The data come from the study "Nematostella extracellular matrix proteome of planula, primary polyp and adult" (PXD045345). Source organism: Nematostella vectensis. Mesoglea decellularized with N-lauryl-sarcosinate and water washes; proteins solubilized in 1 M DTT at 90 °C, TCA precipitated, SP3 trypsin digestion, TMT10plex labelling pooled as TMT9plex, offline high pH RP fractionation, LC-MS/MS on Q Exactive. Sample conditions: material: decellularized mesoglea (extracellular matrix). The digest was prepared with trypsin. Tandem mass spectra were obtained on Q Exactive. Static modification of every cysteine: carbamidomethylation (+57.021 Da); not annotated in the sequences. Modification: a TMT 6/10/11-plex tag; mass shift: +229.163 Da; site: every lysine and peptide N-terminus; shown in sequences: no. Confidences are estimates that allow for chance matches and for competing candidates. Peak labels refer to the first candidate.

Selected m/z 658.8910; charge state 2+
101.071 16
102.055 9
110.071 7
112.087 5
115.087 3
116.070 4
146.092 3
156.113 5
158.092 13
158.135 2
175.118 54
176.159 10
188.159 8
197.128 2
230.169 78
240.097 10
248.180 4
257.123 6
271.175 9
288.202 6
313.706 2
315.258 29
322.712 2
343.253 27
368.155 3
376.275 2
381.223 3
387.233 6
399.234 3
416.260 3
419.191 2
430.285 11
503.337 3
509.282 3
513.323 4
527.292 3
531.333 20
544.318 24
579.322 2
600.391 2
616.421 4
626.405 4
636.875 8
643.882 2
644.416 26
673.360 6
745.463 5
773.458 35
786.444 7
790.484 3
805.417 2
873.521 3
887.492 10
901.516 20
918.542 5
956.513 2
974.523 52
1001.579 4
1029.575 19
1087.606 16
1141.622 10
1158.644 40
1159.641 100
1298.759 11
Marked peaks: 175.118: y1 +R, 288.202: y2 +I, 416.260: y3 +Q, 544.318: y5 +AG, 673.360: y6 +E, 786.444: y7 +L, 887.492: y8 +T, 974.523: y9 +S, 343.253: b1 +L, 430.285: b2 +S, 531.333: b3 +T, 644.416: b4 +L, 773.458: b5 +E, 901.516: b7 +AG, 1029.575: b8 +Q, 158.092: y1-NH3, 271.175: y2-NH3, 399.234: y3-NH3, 527.292: y5-NH3, 956.513: y9-H2O, 513.323: b3-H2O, 626.405: b4-H2O, 315.258: a1, 503.337: a3, 616.421: a4, 745.463: a5, 873.521: a7, 1001.579: a8, 257.123: internal-AGQ, 101.071: Q immonium, 102.055: E immonium, 112.087: R-NH3 immonium, 230.169: whole tag
Peptide call: LSTLEAGQIR
ID confidence: very weak
Competing matches: LSTLEQAGIR (very weak); LSTLEAQGIR (very weak)
The peaks leave doubt about the order of one residue pair.